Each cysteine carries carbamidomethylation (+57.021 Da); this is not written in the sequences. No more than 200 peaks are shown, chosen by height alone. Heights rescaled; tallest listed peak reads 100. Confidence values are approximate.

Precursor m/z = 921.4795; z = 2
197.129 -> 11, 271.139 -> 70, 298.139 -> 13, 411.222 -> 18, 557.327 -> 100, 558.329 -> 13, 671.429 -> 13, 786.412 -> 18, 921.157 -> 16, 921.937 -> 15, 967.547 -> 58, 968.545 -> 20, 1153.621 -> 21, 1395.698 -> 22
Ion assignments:
- y5, 557.327
- b3, 271.139
- y9, 967.547
- y10, 1153.621
- y9 iso1, 968.545
- y14(2+), 786.412
- int(PEAL), 411.222
- y5 iso1, 558.329
- int(PEA), 298.139
- int(PV), 197.129
Candidate peptides:
  AAQVGFDWPEALPVVDK (90%)
Explained intensity: 84%; Backbone bonds with an ion: 4 of 16; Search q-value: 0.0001; Protein's organism: Pseudomonas aeruginosa; Precursor neutral mass: 1840.944 Da; Residues the ladder does not order: A1-Q3, V4-D7, P9-L12, P13-K17

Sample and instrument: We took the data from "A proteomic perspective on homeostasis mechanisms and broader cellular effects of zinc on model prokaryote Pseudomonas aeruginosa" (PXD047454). The specimen is from Pseudomonas aeruginosa PAO1. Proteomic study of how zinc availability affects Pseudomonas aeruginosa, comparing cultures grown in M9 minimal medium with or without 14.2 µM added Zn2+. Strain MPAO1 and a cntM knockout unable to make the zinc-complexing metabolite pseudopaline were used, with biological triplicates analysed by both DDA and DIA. Experimental condition: material: cells; medium: M9 minimal medium; time: 16 h (mid-log phase). Proteins were proteolysed with trypsin. The measurements were made on Q Exactive.